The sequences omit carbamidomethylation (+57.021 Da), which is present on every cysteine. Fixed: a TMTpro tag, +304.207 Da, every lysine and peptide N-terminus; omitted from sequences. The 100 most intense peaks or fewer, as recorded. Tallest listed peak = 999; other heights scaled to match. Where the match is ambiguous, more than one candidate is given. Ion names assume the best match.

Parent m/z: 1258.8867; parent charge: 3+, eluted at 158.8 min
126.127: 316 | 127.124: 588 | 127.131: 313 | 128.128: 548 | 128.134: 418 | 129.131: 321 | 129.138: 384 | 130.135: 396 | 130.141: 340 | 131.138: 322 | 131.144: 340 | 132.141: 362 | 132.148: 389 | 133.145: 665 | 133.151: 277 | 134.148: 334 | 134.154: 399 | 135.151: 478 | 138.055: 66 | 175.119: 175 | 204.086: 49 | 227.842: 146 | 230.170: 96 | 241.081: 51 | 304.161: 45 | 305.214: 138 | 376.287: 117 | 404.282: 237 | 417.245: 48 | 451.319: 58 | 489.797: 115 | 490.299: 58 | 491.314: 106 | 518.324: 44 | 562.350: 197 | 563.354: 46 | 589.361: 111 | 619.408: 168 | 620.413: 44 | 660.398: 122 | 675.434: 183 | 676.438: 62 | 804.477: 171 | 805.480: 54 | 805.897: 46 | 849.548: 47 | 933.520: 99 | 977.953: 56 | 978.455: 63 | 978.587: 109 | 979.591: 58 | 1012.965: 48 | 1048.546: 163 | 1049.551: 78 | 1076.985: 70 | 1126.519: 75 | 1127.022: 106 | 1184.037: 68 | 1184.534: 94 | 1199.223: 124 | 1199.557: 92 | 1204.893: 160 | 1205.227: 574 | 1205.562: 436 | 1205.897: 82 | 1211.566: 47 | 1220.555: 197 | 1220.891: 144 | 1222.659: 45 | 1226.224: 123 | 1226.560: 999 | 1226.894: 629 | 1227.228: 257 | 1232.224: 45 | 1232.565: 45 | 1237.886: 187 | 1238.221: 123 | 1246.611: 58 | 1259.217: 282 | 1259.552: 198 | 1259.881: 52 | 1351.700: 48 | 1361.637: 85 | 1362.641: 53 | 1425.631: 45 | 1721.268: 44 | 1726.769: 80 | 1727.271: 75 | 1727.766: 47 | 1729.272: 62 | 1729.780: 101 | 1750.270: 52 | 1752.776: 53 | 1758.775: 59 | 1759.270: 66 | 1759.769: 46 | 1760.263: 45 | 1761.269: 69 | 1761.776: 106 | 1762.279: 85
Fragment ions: 175.119 y1, 304.161 y2, 417.245 y3, 849.548 y4, 978.587 y5, 489.797 y5++, 1222.659 y7, 1351.700 y8, 977.953 y13++, 404.282 b1, 491.314 b2, 562.350 b3, 675.434 b4, 804.477 b5, 933.520 b6, 1048.546 b7, 1425.631 b10, 1076.985 y15-H3PO4++, 1126.519 y16-H3PO4++, 1184.037 y17-H3PO4++, 1246.611 b9-CH4SO, 1361.637 b10-CH4SO, 376.287 a1, 1226.224 precursor-H3PO4+++, 305.214 tag ion, 126.127 reporter, 127.124 reporter, 127.131 reporter, 128.128 reporter, 128.134 reporter, 129.131 reporter, 129.138 reporter, 130.135 reporter, 130.141 reporter, 131.138 reporter, 131.144 reporter, 132.141 reporter, 132.148 reporter, 133.145 reporter, 133.151 reporter, 134.148 reporter, 134.154 reporter, 135.151 reporter, 490.299 y5++ iso1, 563.354 b3 iso1, 676.438 b4 iso1, 805.480 b5 iso1, 978.455 y13++ iso1, 979.591 y5 iso1, 1049.551 b7 iso1, 1127.022 y16-H3PO4++ iso1, 1184.534 y17-H3PO4++ iso1, 1362.641 b10-CH4SO iso1
Candidate sequences:
1) VSALEEDM[+15.9949]DDVES[+79.9663]SEEEEEEDEKLER [85%]
2) VSALEEDM[+15.9949]DDVESS[+79.9663]EEEEEEDEKLER [10%]
Localization is not certain.
Modifications: oxidation on M8 and phosphorylation on S13; Chemical formula: C138[13C]14H243N32[15N]4O70PS; Precursor mass error: +0.3 ppm; Protein match: Pre-mRNA-splicing factor 38A (PRPF38A, Q8NAV1); Protein positions: 181-206; Observed mass: 3773.638 Da; Order not shown by the fragments: M8-D10, V11-S13, S14-E18, E20-D21

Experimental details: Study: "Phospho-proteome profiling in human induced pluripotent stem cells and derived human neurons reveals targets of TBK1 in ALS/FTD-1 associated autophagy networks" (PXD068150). Species of origin: Homo sapiens. Recorded for this sample: method: TMTpro 18-plex, Orbitrap HCD MS2. Proteins were subjected to digestion with trypsin. Fragmentation was carried out by HCD.